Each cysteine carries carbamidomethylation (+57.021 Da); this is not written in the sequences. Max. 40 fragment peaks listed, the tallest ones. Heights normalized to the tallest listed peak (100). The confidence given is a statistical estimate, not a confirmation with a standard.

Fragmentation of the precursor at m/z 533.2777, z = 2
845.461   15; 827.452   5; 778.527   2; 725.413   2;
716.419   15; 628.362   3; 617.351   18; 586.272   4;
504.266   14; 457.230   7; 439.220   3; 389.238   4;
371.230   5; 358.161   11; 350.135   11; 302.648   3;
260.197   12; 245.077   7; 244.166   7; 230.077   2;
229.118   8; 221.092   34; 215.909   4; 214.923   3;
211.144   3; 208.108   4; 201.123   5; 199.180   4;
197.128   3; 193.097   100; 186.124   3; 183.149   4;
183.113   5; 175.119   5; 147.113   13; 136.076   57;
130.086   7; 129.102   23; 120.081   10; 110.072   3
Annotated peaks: 147.11 y1 +K, 260.20 y2 +I, 389.24 y3 +E, 504.27 y4 +D, 617.35 y5 +I, 716.42 y6 +V, 845.46 y7 +E, 221.09 b2 +GY, 350.14 b3 +E, 129.10 y1-H2O, 130.09 y1-NH3, 371.23 y3-H2O, 827.45 y7-H2O, 193.10 a2, 201.12 int. EV-CO, 229.12 int. EV, 245.08 int. DE, 358.16 int. IDE, 457.23 int. EVID, 136.08 imm Y
Best candidate: GYEVIDEIK
ID confidence: 0.99
Chemical formula: C48H76N10O17
Precursor mass error: +1.7 ppm
Explained intensity: 83%
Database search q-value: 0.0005
Observed mass: 1064.541 Da
Order not shown by the fragments: G1-Y2

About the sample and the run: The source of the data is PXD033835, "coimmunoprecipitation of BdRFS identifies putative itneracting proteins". Sample origin: Brachypodium distachyon. Recorded for this sample: material: leaf; health: healthy; extract: co-immunoprecipitation eluate, in-gel trypsin digest. Cleavage enzyme: trypsin. Instrument: Q Exactive HF, HCD.